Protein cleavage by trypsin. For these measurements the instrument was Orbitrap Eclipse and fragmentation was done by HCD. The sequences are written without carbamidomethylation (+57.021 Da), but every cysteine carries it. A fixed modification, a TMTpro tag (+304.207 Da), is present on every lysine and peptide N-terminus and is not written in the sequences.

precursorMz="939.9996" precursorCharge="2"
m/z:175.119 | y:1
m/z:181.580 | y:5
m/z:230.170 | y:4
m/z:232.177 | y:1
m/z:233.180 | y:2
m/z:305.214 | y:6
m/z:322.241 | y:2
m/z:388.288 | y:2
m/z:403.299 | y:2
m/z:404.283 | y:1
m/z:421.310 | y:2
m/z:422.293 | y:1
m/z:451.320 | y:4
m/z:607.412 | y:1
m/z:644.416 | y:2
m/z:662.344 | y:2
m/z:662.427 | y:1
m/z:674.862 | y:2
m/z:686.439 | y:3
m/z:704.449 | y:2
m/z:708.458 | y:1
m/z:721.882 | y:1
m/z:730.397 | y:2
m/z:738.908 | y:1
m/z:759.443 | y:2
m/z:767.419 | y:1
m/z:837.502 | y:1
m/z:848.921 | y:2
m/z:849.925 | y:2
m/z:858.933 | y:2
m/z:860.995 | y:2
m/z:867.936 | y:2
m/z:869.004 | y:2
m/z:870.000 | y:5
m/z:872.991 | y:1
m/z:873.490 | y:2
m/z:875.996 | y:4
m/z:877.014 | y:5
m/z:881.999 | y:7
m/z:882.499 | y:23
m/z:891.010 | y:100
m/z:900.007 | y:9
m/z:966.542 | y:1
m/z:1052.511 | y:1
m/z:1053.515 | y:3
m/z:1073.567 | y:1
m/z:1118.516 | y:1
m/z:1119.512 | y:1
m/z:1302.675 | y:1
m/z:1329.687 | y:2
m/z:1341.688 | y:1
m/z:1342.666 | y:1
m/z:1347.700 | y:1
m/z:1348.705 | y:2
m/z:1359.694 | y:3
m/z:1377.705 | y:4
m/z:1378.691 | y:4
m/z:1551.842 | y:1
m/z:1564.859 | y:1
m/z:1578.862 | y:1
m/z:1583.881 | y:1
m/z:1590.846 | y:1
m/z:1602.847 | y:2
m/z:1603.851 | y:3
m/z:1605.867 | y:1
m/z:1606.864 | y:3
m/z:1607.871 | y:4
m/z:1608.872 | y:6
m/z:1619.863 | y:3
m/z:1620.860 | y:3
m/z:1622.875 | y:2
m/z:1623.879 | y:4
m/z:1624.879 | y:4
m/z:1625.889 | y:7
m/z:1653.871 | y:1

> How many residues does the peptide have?
A total of 10 residues.

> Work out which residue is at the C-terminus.
K, that is, lysine.

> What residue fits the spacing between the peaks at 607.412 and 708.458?
The residue matching the gap of 101.046 is threonine (T), residue mass 101.048.

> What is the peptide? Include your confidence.
S[+79.9663]RREEETGVK
Estimated confidence: 99%

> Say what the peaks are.
tag ion at 305.214, y1 at 451.320, y3 at 607.412, b3-H3PO4 at 686.439, y4 at 708.458, y5 at 837.502, precursor-H3PO4++ at 891.010, y6 at 966.542, b6-H3PO4 at 1073.567

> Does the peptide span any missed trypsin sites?
2: after R2 and R3.

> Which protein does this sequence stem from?
Myeloid cell nuclear differentiation antigen-like protein (Mndal, D0QMC3), residues 244 to 253.

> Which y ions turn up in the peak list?
y1, y3, y4, y5 and y6.

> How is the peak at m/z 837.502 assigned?
m/z 837.502 is y5: the last 5 residues (ETGVK), charge 1+.